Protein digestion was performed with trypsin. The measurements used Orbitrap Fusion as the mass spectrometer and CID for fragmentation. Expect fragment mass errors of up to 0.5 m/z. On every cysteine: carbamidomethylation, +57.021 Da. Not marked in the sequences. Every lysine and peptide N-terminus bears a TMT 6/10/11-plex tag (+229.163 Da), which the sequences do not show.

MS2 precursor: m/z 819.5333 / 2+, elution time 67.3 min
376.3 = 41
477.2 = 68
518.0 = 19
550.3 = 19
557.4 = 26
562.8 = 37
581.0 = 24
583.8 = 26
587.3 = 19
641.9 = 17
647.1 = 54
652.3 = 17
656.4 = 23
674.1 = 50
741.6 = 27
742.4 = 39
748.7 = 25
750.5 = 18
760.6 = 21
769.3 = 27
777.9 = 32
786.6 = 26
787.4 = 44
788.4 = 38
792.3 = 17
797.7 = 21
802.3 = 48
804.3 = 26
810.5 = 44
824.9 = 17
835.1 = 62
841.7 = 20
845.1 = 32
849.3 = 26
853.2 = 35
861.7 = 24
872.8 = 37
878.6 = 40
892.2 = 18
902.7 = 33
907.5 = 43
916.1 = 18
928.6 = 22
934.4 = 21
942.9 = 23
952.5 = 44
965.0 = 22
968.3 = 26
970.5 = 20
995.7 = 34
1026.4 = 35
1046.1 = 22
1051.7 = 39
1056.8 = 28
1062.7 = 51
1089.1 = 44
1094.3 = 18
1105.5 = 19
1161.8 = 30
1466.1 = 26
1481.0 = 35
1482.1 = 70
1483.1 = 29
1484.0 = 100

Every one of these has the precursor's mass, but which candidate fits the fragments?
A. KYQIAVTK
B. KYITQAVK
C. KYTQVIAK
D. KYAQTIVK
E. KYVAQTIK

A. Matched b and y ions stand at 11 for A, 6 for B, 5 for C, 4 for D and 5 for E.

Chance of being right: 90%
Not ruled out: KYQLAVTK, probability 5%
Explained peaks for the first candidate: {"376.3": "y1", "477.2": "y2", "760.6": "y5", "1051.7": "y7", "750.5": "b2", "878.6": "b3", "1062.7": "b5", "1161.8": "b6", "810.5": "precursor-H2O²⁺"}